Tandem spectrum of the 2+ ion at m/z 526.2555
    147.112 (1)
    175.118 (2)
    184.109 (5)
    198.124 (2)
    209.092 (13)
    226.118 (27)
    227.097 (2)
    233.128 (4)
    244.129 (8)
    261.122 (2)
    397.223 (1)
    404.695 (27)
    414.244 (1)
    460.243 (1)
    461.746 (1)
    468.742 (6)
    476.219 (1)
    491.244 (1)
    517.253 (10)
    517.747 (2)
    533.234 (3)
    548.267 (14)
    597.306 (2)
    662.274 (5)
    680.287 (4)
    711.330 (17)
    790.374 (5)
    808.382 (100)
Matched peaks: 147.112: y1 +K; 491.244: y4 +SQE; 548.267: y5 +G; 711.330: y6 +Y; 808.382: y7 +P; 404.695: y7++; 468.742: y8++ +K; 244.129: b2 +DK; 790.374: y7-H2O; 226.118: b2-H2O; 517.253: precursor-H2O++; 517.747: precursor-NH3++; 233.128: int PY-CO; 261.122: int PY; 533.234: int PYGSQ; 662.274: int PYGSQE
Peptide candidates:
  DKPYGSQEK, firm
PTMs: none
Chemical formula: C45H70N12O17
Monoisotopic mass: 1050.4982 Da
Mass error: -1.7 ppm
Intensity explained: 87%
Backbone bonds with an ion: 6 of 8
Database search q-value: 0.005
Residues whose order the peaks leave open: S6-E8

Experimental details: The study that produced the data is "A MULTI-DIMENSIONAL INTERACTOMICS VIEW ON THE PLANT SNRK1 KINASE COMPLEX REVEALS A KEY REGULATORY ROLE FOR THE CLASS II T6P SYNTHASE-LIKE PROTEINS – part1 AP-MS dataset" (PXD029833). Species: Arabidopsis thaliana. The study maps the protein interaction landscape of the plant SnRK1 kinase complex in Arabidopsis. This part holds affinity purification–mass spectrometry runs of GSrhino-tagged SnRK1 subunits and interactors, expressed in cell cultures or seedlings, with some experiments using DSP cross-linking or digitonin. The enzyme used for digestion was trypsin.